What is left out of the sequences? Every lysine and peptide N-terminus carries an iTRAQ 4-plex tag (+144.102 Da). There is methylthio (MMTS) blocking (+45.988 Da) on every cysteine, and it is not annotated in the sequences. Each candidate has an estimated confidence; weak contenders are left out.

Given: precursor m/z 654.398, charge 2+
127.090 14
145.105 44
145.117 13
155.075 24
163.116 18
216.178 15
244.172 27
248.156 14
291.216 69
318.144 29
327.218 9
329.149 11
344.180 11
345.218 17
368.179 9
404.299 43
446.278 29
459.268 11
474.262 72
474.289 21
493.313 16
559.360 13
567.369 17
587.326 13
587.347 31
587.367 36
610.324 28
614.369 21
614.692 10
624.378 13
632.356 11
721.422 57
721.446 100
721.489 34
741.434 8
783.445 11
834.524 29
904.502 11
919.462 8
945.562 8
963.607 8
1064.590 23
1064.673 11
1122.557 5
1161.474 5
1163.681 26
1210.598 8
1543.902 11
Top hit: VTELPGYIK
Posterior probability: 99%
Elemental formula: C56[13C]6H102N12[15N]2O16 | Intensity explained: 47% | Bond coverage: 7 of 8 | Protein: AT4g30010/F6G3_40 (At4g30010, Q9SZV4) | Residues: 15-23 | Taxon: Arabidopsis thaliana | Observed mass: 1306.781 Da | Order taken from the database: T2-E3
Fragment matches:
mz,ion
291.216,y(1)
318.144,internal-PGY
327.218,b(2)-H2O
404.299,y(2)
446.278,a(3)
474.262,b(3)
559.360,a(4)
567.369,y(3)
587.347,b(4)
624.378,y(4)
721.446,y(5)
741.434,b(6)
834.524,y(6)
904.502,b(7)
945.562,y(7)-H2O
1064.590,y(8)

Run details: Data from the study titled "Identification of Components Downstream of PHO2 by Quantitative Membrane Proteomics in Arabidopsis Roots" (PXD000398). This sample is of Arabidopsis thaliana origin. The study searched for proteins downstream of the ubiquitin-conjugating enzyme PHO2 in Arabidopsis roots. It used iTRAQ-labelled quantitative membrane proteomics, comparing wild type and the pho2 mutant under two phosphate growth conditions, with SCX-fractionated replicate sets. Sample conditions: material: root; fraction: SCX fraction 48. enzyme=trypsin. The data come from TripleTOF 5600.